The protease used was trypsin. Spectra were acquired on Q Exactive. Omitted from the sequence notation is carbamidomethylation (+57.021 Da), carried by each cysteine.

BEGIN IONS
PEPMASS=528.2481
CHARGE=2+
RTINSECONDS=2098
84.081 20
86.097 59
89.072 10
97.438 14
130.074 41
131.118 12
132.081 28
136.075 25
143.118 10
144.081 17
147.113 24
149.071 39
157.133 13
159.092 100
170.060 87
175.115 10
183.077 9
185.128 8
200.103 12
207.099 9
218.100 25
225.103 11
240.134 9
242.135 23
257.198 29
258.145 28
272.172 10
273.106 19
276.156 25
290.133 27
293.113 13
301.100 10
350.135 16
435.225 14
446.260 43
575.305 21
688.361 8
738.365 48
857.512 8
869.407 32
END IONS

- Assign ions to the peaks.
  y1 147.113; y2 276.156; y4 446.260; y5 575.305; y6 738.365; y7 869.407; y2-H2O 258.145; a2 290.133; internal YE 293.113; internal YEG 350.135; imm(K-NH3) 84.081; imm(L/I) 86.097; imm(Y) 136.075; imm(W) 159.092

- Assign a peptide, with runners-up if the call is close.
  WMYEGIEK [0.99]

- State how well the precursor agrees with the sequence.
  m/z calculated: 528.2470. Resulting error: +2.2 ppm.

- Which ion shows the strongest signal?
  m/z 159.092, ion imm(W), the immonium ion of tryptophan.